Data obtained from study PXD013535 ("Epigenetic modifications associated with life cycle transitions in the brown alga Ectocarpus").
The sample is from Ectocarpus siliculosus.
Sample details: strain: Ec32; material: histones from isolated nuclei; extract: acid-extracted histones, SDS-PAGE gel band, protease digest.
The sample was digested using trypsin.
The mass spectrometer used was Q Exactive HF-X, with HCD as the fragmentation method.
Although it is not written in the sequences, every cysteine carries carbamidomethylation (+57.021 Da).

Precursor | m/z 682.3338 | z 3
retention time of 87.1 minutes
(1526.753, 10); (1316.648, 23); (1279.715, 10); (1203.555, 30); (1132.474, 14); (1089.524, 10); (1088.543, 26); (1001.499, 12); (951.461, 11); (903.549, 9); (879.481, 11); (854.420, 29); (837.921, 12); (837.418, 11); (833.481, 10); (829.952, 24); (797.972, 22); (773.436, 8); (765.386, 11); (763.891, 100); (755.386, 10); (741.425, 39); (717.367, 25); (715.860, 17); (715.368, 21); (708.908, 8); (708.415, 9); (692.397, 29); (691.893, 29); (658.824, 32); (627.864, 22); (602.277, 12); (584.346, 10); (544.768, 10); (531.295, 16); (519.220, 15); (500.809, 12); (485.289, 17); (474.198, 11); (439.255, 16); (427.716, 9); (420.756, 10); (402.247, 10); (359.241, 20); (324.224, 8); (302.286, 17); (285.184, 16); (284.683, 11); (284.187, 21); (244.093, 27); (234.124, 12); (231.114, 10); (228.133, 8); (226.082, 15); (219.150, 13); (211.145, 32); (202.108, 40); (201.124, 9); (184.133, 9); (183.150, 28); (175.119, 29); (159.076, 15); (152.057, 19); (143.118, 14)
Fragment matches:
175.12: y1
402.25: y3
531.30: y4
717.37: y5
854.42: y6
427.72: y6 2+
1001.50: y7
1088.54: y8
544.77: y8 2+
1203.56: y9
602.28: y9 2+
1316.65: y10
658.82: y10 2+
715.37: y11 2+
1526.75: y12
763.89: y12 2+
837.42: y13 2+
519.22: b5
755.39: y12-NH3 2+
439.26: PLLD internal
837.92: y13 2+ 13C
Hits: {"GAENFPLLDSFHWEINR": "confident"}
Mods: none
Backbone bonds with an ion: 12 of 16
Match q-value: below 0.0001
Protein: Hydroperoxide bicyclase CYP5164A3, mitochondrial (HPB, D8LQS7)
Protein positions: 349-365
Species: Ectocarpus siliculosus
Precursor neutral mass: 2043.980 Da